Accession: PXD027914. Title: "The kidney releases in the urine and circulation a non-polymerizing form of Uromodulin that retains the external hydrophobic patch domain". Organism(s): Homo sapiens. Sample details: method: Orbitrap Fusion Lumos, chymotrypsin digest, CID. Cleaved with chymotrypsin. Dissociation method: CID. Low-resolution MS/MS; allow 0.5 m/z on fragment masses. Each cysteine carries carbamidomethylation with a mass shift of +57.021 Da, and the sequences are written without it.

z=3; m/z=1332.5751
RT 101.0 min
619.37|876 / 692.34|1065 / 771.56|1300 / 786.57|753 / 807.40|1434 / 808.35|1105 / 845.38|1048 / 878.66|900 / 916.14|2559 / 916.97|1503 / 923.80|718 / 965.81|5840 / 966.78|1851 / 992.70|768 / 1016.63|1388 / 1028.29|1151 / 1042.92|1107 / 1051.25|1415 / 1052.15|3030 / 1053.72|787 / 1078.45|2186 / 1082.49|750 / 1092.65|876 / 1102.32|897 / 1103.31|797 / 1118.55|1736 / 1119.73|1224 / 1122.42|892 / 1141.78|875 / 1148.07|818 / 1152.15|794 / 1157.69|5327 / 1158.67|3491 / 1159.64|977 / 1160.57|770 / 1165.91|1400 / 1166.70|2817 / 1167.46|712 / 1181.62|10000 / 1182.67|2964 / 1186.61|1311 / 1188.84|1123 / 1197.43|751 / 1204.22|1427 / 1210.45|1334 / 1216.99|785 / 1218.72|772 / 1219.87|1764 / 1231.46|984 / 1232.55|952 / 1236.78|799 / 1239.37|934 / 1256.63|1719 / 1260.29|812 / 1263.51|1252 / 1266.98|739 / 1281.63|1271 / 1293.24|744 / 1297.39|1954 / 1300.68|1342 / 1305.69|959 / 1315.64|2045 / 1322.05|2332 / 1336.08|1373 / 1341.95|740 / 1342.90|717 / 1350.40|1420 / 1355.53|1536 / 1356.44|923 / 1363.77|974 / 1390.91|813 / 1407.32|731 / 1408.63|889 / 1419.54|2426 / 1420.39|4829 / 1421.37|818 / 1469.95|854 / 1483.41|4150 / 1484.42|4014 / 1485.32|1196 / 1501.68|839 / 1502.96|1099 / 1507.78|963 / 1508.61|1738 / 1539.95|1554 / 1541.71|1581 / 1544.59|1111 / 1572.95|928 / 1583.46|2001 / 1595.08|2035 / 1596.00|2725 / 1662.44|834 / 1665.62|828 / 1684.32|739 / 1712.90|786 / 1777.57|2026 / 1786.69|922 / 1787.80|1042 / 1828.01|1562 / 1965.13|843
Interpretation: CKKCDPTEVELDN[Deamidated]QIVTATQSNICDEDSATETCY [50%]; CKKCDPTEVELDNQ[Deamidated]IVTATQSNICDEDSATETCY [25%]; CKKCDPTEVELDNQIVTATQSN[Deamidated]ICDEDSATETCY [5%]
These differ only in where the modification sits.
Neutral mass: 3994.703 Da
Fragment ions (top candidate): b5 692.34, b16++ 965.81, b17++ 1016.63, b18++ 1052.15, b9 1118.55, b9 13C 1119.73, b20-H2O++ 1157.69, b20++ 1166.70, b21++ 1210.45, b22++ 1266.98, y11 1350.40, b27++ 1583.46, b29++ 1662.44, b30++ 1712.90, b31++ 1777.57, b32++ 1828.01